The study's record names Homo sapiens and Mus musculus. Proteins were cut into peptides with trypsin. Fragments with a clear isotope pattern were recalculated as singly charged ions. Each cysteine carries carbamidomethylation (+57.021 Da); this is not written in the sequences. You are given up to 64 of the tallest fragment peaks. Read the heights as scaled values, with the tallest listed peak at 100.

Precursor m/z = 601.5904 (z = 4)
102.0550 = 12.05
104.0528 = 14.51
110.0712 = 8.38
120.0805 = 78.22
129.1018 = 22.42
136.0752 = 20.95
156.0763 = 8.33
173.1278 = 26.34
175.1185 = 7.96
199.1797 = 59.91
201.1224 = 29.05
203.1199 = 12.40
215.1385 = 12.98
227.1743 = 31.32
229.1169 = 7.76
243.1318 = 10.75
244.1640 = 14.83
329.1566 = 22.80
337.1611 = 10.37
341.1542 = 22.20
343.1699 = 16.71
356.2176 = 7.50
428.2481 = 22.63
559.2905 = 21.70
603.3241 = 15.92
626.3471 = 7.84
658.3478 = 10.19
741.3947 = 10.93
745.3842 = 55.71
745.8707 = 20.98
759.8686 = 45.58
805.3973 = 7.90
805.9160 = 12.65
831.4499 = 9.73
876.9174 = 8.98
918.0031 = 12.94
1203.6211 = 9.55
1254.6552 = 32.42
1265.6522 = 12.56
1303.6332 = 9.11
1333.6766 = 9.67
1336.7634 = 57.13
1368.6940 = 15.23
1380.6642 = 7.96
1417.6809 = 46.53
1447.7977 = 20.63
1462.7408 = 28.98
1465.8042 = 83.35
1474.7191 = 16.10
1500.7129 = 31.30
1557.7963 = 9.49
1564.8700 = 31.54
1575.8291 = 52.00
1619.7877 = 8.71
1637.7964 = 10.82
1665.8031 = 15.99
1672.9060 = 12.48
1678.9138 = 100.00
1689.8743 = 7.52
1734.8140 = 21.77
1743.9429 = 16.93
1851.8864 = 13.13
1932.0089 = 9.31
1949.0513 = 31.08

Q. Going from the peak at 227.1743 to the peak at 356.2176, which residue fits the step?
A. gap=129.0433; residue=glutamate (E); residue mass=129.0426

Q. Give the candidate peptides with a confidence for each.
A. ILEVNGVNVEGATHKQVVDLIR (confidence 0.99)

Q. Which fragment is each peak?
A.
102.0550: imm(E)
110.0712: imm(H)
175.1185: y1
199.1797: a2
227.1743: b2
356.2176: b3
626.3471: b6
831.4499: y15-NH3^2+
918.0031: y17^2+
1336.7634: y12
1447.7977: y13-H2O
1465.8042: y13
1564.8700: y14
1678.9138: y15
1689.8743: b16
1932.0089: y18-NH3
1949.0513: y18

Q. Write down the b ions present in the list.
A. b2, b3, b6 and b16.

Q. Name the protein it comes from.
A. Sorting nexin-27 (Snx27, Q3UHD6, Mus musculus), residues 99 to 120.